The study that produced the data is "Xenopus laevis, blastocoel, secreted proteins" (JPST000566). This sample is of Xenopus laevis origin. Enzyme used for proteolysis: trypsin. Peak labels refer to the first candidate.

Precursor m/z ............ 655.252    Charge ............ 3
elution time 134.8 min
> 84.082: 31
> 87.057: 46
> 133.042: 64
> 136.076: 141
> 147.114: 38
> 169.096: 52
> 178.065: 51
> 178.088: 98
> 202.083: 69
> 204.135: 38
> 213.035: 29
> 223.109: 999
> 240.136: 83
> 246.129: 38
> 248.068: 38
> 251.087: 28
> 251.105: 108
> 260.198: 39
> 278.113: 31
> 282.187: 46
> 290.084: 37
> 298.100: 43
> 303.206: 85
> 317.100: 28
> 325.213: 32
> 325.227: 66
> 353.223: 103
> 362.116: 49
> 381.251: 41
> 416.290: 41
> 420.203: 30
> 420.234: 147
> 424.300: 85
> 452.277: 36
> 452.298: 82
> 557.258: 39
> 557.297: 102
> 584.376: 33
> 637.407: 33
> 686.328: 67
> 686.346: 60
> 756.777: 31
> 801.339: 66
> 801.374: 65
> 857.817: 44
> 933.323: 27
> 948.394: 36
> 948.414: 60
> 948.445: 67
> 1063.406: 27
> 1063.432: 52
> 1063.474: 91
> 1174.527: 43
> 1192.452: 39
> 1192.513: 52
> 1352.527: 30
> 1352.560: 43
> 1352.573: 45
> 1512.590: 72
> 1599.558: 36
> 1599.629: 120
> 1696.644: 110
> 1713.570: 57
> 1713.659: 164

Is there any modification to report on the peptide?
Yes. The peptide carries the following: carbamidomethylation on C5, carbamidomethylation on C6 and carbamidomethylation on C13.

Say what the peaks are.
223.109 → a2+
1713.659 → y13+
420.234 → y3+
136.076 → Imm-Y
1696.644 → y13-NH3+
251.105 → b2+
557.297 → y4+
1512.590 → y11+
202.083 → NS internal
686.328 → y5+
801.339 → y6+
133.042 → Imm-C(cam)
948.414 → y7+
1192.513 → y9+
1063.432 → y8+
362.116 → NSC[Carbamidomethyl] internal
87.057 → Imm-N
1174.527 → y9-H2O+
298.100 → HC[Carbamidomethyl] internal
260.198 → y2+
248.068 → SC[Carbamidomethyl] internal
147.114 → y1+
290.084 → C[Carbamidomethyl]E internal
1599.558 → y12+
278.113 → YN internal
84.082 → Imm-K-NH3
756.777 → y11++
1352.527 → y10+

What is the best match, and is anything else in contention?
1. SYNSC[Carbamidomethyl]C[Carbamidomethyl]EDFDEHC[Carbamidomethyl]LK (prob. 99%)

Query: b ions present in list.
b2.

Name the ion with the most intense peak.
Ion: a2+. m/z: 223.109. Corresponds to the first 2 residues (SY), charge 1+, minus CO.

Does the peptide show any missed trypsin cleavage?
Missed cleavages: none.